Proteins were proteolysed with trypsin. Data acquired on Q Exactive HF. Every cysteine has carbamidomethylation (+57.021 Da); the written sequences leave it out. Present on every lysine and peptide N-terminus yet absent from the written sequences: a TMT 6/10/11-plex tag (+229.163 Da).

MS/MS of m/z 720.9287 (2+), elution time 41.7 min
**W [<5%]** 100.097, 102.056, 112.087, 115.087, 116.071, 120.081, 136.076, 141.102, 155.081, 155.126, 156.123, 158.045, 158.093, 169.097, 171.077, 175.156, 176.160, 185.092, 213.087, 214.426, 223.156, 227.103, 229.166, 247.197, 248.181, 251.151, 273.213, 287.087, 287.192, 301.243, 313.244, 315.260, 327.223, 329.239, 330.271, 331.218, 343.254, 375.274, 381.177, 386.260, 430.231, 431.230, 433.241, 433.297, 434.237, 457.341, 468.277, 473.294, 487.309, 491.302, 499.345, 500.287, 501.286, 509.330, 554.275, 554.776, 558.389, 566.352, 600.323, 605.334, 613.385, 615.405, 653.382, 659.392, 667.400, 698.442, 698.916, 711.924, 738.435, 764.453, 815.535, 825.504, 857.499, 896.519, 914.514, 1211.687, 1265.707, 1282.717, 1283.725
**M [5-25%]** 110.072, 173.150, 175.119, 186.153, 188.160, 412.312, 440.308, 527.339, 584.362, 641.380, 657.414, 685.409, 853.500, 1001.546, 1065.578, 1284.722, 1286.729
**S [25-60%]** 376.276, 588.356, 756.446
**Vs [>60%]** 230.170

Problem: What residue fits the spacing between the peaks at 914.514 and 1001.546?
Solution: They sit 87.032 apart, and that matches serine (S) (residue mass 87.032).

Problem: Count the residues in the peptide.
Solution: 10 residues.

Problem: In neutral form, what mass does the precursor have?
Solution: Multiplying (m/z − 1.00728) by 2 gives a neutral mass of 1439.843 Da.

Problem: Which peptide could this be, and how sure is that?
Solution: PLSGTPAPN(deam)K (near certain, 99%)

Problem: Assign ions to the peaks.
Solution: [(376.276, "y_1"), (491.302, "y_2"), (588.356, "y_3"), (659.392, "y_4"), (756.446, "y_5"), (857.499, "y_6"), (914.514, "y_7"), (1001.546, "y_8"), (327.223, "b_1"), (440.308, "b_2"), (527.339, "b_3"), (584.362, "b_4"), (685.409, "b_5"), (853.500, "b_7"), (1065.578, "b_9"), (473.294, "y_2-H2O"), (641.380, "y_4-H2O"), (509.330, "b_3-H2O"), (566.352, "b_4-H2O"), (667.400, "b_5-H2O"), (764.453, "b_6-H2O"), (412.312, "a_2"), (499.345, "a_3"), (657.414, "a_5"), (825.504, "a_7"), (711.924, "precursor-H2O(2+)"), (141.102, "int(PA-CO)"), (169.097, "int(PA)"), (185.092, "int(PN(deam)-CO)"), (213.087, "int(PN(deam))"), (381.177, "int(PAPN(deam))"), (230.170, "whole tag")]

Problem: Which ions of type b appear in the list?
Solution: b1, b2, b3, b4, b5, b7 and b9.

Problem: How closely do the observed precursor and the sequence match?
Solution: Expected m/z 720.9268; deviation +2.7 ppm.

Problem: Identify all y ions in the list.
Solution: y1, y2, y3, y4, y5, y6, y7 and y8.

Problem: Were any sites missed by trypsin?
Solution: Count: 0.